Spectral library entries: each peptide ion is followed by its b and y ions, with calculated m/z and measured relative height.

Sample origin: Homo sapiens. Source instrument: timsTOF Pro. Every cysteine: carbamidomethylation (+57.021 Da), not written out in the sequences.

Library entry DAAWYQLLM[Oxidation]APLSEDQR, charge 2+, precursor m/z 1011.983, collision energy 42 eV
303.178 50 y2
418.204 47 y3
444.188 67 b4
547.247 36 y4
607.251 45 b5
634.279 72 y5
735.310 78 b6
747.363 10 y6
844.416 79 y7
848.394 25 b7
915.453 100 y8
961.478 90 b8
1062.488 85 y9
1108.513 10 b9
1175.573 39 y10
1179.550 58 b10
1288.657 56 y11

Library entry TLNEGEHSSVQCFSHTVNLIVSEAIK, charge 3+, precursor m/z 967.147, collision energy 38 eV
260.197 81 y2
329.182 43 b3
331.234 50 y3
458.225 21 b4
460.277 75 y4
515.246 36 b5
547.309 79 y5
644.289 25 b6
662.385 43 y12^2
705.901 100 y13^2
745.322 88 b13^2
759.461 27 y7
779.435 44 y14^2
781.348 62 b7
857.368 21 b15^2
859.451 46 y15^2
907.892 66 b16^2
955.412 35 b9
1014.447 67 b18^2
1016.530 36 y18^2
1054.480 25 b10
1060.046 61 y19^2
1127.531 67 b20^2
1128.576 38 y20^2
1186.704 36 y11
1221.608 76 y22^2
1399.693 50 y25^2

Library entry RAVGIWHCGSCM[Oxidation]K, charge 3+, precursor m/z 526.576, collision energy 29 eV
294.148 24 y2
342.203 24 b6^2
384.235 47 b4
410.732 25 b7^2
448.165 16 y7^2
454.179 29 y3
490.748 25 b8^2
497.319 100 b5
519.259 44 b9^2
562.775 34 b10^2
598.232 32 y5
642.790 35 b11^2
675.791 21 y11^2
683.399 61 b6
758.263 51 y6
820.458 21 b7
895.322 12 y7

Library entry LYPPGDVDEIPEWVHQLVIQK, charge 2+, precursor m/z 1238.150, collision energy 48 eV
374.207 31 b3
388.255 26 y3
471.260 100 b4
728.466 83 y6
1376.769 67 y11